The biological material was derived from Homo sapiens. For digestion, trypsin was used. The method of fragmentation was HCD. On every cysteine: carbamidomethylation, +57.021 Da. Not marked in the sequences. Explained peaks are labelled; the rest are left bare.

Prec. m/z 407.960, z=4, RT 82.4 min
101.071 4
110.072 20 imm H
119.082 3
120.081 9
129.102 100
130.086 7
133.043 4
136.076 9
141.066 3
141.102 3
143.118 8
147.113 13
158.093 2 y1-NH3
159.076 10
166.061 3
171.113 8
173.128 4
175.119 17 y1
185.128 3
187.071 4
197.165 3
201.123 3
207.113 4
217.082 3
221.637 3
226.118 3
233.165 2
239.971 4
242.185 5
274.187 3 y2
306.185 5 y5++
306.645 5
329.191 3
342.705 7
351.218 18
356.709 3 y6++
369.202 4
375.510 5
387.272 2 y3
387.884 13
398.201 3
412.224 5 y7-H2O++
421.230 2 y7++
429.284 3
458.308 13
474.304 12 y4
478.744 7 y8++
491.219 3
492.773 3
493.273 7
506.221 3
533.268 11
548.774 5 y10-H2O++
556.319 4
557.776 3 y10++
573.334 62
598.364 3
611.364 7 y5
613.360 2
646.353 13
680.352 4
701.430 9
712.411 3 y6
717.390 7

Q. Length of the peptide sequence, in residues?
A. 15 residues long.

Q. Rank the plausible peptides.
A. VKDATGTDETHSLVR
Posterior probability: 99%